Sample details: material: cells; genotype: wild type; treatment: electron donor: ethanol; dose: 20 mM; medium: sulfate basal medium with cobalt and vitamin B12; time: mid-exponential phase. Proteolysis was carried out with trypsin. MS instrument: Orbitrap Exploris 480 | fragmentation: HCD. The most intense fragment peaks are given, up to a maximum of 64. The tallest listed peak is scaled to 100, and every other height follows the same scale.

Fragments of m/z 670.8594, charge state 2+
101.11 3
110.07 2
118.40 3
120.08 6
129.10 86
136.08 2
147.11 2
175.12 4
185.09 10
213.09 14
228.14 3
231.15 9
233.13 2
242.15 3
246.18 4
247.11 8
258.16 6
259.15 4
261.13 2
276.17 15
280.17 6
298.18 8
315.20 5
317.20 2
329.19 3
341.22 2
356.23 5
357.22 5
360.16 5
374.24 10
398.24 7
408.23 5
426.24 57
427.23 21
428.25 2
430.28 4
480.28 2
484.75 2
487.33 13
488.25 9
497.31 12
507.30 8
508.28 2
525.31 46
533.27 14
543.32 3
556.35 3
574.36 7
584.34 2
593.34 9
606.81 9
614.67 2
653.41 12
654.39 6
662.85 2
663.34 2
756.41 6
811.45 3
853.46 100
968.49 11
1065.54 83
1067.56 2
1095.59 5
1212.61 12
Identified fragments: 175.12 y1 +R, 317.20 y3 +AA, 430.28 y4 +I, 593.34 y5 +Y, 756.41 y6 +Y, 853.46 y7 +P, 427.23 y7++, 968.49 y8 +D, 484.75 y8++, 1065.54 y9 +P, 533.27 y9++, 1212.61 y10 +F, 606.81 y10++, 276.17 b2 +KF, 488.25 b4 +PD, 258.16 b2-H2O, 259.15 b2-NH3, 101.11 a1, 185.09 internal-PD-CO, 213.09 internal-PD, 233.13 internal-PY-CO, 261.13 internal-PY, 360.16 internal-FPD, 120.08 Imm-F, 136.08 Imm-Y
Sequences that fit:
1. KFPDPYYIAAR (99%)
Modifications: none; Molecular formula: C65H93N15O16; Theoretical neutral mass: 1339.6925 Da; Precursor error: +8.8 ppm; Intensity explained: 49%; Bond coverage: 9 of 10; Protein match: Hydrogenase (C3Y92_00580, A0A4P6HFE0); Stretches of unproven order: none